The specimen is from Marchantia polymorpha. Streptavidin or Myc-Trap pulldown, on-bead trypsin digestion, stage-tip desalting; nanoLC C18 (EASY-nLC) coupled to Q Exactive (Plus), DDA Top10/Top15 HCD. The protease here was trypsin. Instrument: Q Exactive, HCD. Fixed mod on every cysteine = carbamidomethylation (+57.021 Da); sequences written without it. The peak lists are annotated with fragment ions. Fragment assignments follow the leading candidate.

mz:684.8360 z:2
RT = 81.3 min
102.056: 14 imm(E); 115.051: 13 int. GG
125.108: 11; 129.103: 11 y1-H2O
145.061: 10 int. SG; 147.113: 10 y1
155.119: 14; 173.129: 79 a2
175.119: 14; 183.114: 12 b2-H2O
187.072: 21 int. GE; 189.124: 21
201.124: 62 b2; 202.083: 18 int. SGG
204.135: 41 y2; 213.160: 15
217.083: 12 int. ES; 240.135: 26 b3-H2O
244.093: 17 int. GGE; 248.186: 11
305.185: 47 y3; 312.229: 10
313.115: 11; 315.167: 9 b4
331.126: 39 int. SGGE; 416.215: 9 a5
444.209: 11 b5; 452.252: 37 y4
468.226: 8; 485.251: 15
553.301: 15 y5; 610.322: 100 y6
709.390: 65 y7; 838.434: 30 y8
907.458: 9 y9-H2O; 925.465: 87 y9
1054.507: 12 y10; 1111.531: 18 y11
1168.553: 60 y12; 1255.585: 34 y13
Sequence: LSGGESEVGTFTGK, 99%
Chemical formula: C58H93N15O23
Error: +0.4 ppm
Share of listed intensity explained: 88%
Bonds covered: 13 of 13
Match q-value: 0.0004
Neutral mass: 1367.657 Da